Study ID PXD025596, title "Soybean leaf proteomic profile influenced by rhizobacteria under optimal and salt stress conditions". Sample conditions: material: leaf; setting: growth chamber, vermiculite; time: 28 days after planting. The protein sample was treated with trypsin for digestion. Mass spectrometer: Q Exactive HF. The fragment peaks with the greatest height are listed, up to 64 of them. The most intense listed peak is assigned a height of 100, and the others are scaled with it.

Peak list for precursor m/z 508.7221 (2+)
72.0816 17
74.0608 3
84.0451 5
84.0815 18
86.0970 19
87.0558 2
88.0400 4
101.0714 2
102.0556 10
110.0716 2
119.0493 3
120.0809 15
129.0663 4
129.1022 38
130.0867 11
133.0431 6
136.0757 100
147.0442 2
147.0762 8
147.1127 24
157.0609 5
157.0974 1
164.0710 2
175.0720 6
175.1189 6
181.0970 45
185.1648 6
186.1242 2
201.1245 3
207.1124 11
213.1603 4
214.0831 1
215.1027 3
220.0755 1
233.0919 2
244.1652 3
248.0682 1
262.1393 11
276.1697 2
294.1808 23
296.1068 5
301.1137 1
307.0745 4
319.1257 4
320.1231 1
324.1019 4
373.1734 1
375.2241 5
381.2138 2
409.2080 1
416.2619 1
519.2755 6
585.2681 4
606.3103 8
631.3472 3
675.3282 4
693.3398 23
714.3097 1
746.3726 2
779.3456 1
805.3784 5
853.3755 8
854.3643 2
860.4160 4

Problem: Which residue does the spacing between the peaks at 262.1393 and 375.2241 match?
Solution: A residue mass of 113.0841, that of leucine or isoleucine (L/I), matches the observed gap of 113.0848.

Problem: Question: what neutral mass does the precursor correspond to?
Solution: 1015.430 Da; that is (m/z − 1.00728) times 2.

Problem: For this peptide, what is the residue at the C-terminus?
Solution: Lysine, i.e. K.

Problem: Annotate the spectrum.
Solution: 147.1127 y1; 262.1393 y2; 375.2241 y3; 519.2755 y5; 606.3103 y6; 693.3398 y7; 853.3755 y8; 324.1019 b2; 129.1022 y1-18; 130.0867 y1-17; 675.3282 y7-18; 296.1068 a2; 147.0762 internal SS-28; 157.0609 internal SS-18; 175.0720 internal SS; 201.1245 internal SL; 220.0755 internal C[Carbamidomethyl]S-28; 248.0682 internal C[Carbamidomethyl]S; 319.1257 internal SSGS; 373.1734 internal GSLD; 84.0815 Imm-K-17; 86.0970 Imm-L/I; 88.0400 Imm-D; 133.0431 Imm-C(cam); 136.0757 Imm-Y

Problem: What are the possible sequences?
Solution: YC[Carbamidomethyl]SSGSLDK
Match probability: 99%

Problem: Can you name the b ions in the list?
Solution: b2.

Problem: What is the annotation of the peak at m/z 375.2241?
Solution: Ion: y3. m/z: 375.2241. Corresponds to the last 3 residues (LDK), charge 1+.